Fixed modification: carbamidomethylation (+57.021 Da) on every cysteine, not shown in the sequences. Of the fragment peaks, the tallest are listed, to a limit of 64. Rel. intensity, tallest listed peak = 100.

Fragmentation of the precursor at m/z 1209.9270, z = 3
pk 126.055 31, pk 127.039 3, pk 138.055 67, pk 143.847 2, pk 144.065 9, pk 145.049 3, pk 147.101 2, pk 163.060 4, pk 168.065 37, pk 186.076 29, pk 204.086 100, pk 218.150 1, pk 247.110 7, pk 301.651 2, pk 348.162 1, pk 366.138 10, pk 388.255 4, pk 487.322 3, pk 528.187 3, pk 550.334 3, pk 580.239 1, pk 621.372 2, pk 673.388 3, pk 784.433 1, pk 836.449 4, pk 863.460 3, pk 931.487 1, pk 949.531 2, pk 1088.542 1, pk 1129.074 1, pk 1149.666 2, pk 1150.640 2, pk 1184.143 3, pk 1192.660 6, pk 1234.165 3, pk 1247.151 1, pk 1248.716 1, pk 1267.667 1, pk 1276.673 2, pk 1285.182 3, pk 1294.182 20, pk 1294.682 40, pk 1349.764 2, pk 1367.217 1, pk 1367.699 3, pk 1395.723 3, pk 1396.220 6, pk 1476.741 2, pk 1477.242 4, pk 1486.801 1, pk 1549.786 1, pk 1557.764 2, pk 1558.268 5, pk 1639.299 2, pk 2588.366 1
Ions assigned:
218.150 y2 +AK
388.255 y4 +GL
487.322 y5 +V
673.388 y7 +GE
836.449 y8 +Y
949.531 y9 +I
1248.716 y12 +VSL
1349.764 y13 +T
550.334 b5
621.372 b6 +A
784.433 b7 +Y
138.055 ox HexNAc fragment
144.065 ox HexNAc fragment
168.065 ox HexNAc-2H2O
186.076 ox HexNAc-H2O
204.086 ox HexNAc
366.138 ox HexHexNAc
528.187 ox Hex2HexNAc
1192.660 Y0^2
1294.182 Y1^2
1367.217 Y1+Fuc^2
1395.723 Y2^2
1294.682 Y1^2 isotope
1396.220 Y2^2 isotope
Proposed sequence: LVTVHAYN(HexNAc3Hex3Fuc1)HTVSLIYGEVGLAK at M+2
Match confidence: 90%
Competing matches: n/a
Chemical formula: C158H253N31O65 | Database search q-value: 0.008 | From protein: Mucin-2 (Fcgbpl1, E9PVG8) | Protein positions: 114-135 | Measured neutral mass: 3626.759 Da (M+2 peak) | Order not shown by the fragments: L1-H5, N8-H9, V11-L13, G16-E17, G19-L20, A21-K22

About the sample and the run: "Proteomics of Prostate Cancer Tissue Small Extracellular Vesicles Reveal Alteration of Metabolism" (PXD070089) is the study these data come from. Sample source (organism): Mus musculus. Conditions of this sample: material: prostate tissue small extracellular vesicles; extract: ultracentrifugation with iodixanol density cushion. Proteolysis: trypsin. The mass spectrometer used was Q Exactive HF, with HCD as the fragmentation method.